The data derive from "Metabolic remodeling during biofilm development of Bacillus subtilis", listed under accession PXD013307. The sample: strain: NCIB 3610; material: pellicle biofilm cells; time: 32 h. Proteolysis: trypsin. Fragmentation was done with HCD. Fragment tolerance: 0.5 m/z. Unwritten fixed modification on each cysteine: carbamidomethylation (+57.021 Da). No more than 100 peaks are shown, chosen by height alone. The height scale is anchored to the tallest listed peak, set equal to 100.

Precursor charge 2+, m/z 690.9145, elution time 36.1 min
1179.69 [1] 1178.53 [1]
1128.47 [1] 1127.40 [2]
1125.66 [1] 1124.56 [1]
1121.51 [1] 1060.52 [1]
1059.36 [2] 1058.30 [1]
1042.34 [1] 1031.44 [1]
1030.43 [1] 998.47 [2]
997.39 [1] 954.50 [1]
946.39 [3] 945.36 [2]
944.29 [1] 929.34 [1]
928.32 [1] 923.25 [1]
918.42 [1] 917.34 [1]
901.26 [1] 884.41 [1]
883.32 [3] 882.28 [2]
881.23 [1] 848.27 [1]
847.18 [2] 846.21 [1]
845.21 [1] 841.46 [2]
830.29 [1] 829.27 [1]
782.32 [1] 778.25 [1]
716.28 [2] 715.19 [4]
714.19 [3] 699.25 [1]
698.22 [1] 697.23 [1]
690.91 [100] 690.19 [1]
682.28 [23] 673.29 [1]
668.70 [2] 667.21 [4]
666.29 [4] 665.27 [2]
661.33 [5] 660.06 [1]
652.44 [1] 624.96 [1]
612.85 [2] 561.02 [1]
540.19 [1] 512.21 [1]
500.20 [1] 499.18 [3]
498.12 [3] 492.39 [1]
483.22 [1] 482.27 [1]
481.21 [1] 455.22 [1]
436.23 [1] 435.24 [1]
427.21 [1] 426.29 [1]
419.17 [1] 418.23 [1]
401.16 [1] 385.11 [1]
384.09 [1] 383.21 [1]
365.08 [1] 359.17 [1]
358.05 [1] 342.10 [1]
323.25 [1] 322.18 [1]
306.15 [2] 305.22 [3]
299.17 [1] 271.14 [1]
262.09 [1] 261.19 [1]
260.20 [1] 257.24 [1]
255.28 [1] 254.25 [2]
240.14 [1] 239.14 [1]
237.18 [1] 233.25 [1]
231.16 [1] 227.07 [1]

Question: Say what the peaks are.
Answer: 239.14 b2-18, 240.14 b2-17, 257.24 b2, 260.20 y2, 359.17 y3, 427.21 b4, 682.28 p-18^2+, 841.46 y8, 954.50 y9

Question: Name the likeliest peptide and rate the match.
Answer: KQGILPDNGVVLK, probable, 85%

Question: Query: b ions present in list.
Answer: b2 and b4.

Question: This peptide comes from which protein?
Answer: Phosphoglucomutase (pgcA, P18159), residues 342 to 354.

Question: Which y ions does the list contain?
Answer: y2, y3, y8 and y9.

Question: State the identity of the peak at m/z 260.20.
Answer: The signal at m/z 260.20 corresponds to y2, namely the last 2 residues (LK), charge 1+.